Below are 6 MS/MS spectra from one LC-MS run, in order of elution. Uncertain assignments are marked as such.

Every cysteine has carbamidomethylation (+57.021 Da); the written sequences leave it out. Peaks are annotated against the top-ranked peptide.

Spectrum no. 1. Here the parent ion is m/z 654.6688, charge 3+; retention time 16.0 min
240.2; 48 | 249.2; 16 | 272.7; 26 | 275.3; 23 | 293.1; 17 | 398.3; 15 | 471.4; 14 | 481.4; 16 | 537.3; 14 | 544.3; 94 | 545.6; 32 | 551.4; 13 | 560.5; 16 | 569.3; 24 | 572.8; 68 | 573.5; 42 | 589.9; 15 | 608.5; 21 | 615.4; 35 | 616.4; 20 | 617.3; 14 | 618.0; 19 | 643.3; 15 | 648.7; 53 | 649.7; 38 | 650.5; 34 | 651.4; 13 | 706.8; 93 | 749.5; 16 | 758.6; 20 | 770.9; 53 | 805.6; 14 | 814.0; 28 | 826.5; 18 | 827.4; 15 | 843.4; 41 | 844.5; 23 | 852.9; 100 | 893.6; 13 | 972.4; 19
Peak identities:
b2-H2O: 240.2
y5++: 272.7
y2: 275.3
y5: 544.3
b10-H2O++: 608.5
y6: 615.4
y11++: 618.0
prec-H2O+++: 648.7
b7: 826.5
y8: 843.4
y8 isotope: 844.5
y15++: 852.9
y9: 972.4
Proposed peptides:
* EKPKEDVYEDLAPGDKK via the M+1 peak, high, 99%
Molecular formula: C86H137N21O31 | Order taken from the database: E1-K2, P3-D6, D10-L11, P13-D15

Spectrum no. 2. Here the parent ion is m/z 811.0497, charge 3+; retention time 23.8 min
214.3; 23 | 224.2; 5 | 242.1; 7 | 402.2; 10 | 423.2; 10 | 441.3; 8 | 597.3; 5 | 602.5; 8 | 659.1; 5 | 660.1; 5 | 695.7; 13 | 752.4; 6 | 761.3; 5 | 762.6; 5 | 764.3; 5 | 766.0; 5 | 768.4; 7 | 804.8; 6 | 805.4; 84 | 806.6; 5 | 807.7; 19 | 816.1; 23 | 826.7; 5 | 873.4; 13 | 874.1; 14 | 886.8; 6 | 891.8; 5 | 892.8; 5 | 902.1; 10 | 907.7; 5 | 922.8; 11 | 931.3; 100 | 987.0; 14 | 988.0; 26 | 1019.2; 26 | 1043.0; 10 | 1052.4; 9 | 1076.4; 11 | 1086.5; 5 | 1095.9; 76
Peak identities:
a2: 214.3
b2-H2O: 224.2
b2: 242.1
y3: 402.2
y7++: 423.2
b4-NH3: 441.3
y10++: 602.5
y11++: 660.1
y12++ or y18-H2O+++: 695.7
prec-H2O+++: 805.4
y14++: 816.1
y15++: 873.4
b16++: 922.8
y16++: 931.3
y18-H2O++: 1043.0
y18++: 1052.4
y19-H2O++: 1086.5
y19++: 1095.9
Proposed peptides:
* QLSELN(deam)DQLADNEDRTADVQR, low, 45%
* QLSELNDQLADN(deam)EDRTADVQR, low, 45%
Localization is not certain.

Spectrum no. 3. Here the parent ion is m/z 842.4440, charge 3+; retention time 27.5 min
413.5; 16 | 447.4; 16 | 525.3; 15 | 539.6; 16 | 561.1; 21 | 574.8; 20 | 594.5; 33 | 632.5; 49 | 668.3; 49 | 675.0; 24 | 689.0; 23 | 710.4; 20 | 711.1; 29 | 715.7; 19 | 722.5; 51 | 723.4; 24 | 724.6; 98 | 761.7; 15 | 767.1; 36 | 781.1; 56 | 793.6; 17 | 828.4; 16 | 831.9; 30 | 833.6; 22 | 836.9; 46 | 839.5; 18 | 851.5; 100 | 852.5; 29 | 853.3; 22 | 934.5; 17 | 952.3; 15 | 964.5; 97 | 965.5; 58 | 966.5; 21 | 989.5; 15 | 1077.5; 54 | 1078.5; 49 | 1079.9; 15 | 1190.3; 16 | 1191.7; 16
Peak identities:
y4: 447.4
b9++: 525.3
y9++: 539.6
b10++: 574.8
y5: 594.5
b11++: 632.5
b12++: 668.3
y12++: 689.0
b13-H2O++: 715.7
y6: 722.5
y6 isotope: 723.4
b13++: 724.6
b14++: 781.1
y7: 851.5
y7 isotope: 852.5
y8: 964.5
y8 isotope: 965.5
y9: 1077.5
Proposed peptides:
* YTERQKTAAVDALLIEQFNTGR via the M+1 peak, fairly high, 90%
Molecular formula: C110H178N32O36 | Order taken from the database: Y1-A9, N19-R22

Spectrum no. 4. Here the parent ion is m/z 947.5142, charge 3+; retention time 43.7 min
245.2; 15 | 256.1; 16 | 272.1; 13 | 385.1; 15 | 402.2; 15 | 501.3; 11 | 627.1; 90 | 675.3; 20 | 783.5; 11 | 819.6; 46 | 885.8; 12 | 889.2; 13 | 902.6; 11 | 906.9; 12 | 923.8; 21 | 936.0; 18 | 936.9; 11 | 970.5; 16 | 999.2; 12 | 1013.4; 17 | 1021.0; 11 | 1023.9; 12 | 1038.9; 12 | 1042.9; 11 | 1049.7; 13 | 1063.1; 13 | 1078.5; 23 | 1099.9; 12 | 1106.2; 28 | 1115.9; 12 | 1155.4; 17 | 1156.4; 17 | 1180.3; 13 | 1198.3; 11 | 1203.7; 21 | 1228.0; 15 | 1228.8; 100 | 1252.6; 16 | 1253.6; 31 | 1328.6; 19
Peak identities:
b3: 256.1
b4: 385.1
y4: 402.2
y10++: 501.3
y13++: 627.1
y26+++: 885.8
y20++: 1013.4
y22++: 1106.2
b23++ or y12: 1155.4
y24++: 1228.0
y13: 1252.6
y26++: 1328.6
Proposed peptides:
* LAAEPFGELTSLKETPPGPGFGLQAALK via the M+1 peak, fairly high, 90%
Molecular formula: C131H207N31O39 | Order taken from the database: L1-A2, P5-F6, G7-E8, L9-T15, P16-G18, P19-Q24, A25-K28

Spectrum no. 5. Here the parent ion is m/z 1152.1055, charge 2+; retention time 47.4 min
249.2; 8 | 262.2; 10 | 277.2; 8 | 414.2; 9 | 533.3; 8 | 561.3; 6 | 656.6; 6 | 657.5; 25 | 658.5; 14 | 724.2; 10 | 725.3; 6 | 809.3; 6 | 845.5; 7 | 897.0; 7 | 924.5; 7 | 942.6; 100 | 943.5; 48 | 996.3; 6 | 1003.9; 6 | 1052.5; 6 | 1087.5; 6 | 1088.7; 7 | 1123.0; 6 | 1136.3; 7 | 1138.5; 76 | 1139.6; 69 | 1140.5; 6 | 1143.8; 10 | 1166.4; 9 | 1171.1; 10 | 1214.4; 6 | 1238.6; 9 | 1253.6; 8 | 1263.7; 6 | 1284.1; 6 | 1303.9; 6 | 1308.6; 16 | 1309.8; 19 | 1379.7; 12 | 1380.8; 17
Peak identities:
a2: 249.2
y2: 262.2
b2: 277.2
y4-H2O: 414.2
y6: 657.5
y6 isotope: 658.5
b6: 724.2
a7: 809.3
y8: 845.5
y9: 942.6
y9 isotope: 943.5
b10: 1052.5
y11: 1138.5
y11 isotope: 1139.6
y13: 1308.6
y14: 1379.7
Proposed peptides:
* YLFN(deam)GQLSAGLPVPSTPQGISR, medium, 80%

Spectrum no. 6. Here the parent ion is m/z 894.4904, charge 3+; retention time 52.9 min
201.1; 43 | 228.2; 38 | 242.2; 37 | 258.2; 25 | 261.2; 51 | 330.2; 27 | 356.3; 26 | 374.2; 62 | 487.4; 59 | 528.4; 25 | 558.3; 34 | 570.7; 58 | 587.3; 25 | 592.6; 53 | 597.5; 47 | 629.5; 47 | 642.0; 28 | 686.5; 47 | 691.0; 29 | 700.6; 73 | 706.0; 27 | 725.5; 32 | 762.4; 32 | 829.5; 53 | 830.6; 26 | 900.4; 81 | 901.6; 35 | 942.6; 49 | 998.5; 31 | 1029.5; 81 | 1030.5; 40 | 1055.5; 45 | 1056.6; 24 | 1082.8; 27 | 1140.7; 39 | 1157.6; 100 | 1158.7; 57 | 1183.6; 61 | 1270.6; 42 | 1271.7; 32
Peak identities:
b2: 201.1
y3: 261.2
b3: 330.2
y4-H2O: 356.3
y4: 374.2
y5: 487.4
b9++: 528.4
y6: 558.3
b5: 587.3
b10++: 592.6
y7: 629.5
b11++: 642.0
b6: 686.5
y14-H2O++: 691.0
y8: 700.6
b12++: 706.0
b13++: 762.4
y9: 829.5
y9 isotope: 830.6
y10: 900.4
y10 isotope: 901.6
b8: 942.6
y19++: 998.5
y11: 1029.5
y11 isotope: 1030.5
b9: 1055.5
b9 isotope: 1056.6
y12: 1157.6
y12 isotope: 1158.7
b10: 1183.6
y13: 1270.6
y13 isotope: 1271.7
Proposed peptides:
* SLEEQVKQLQVQIQEAEAAALLGGK via the M+1 peak, high, 99%
Molecular formula: C116H198N32O40 | Order taken from the database: S1-L2, E4-Q5, K7-Q8, G23-K25

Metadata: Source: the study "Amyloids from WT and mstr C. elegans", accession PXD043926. The sample was prepared from Caenorhabditis elegans. Conditions of this sample: strain: N2; genotype: wild type; material: whole worms; time: young adult; extract: amyloid enrichment (water-recovered, NaCl-precipitated insoluble fraction). Proteins were proteolysed with trypsin. Fragmentation: HCD; instrument: Orbitrap Fusion Lumos. Fragments were measured at unit resolution, so match them within 0.5 m/z.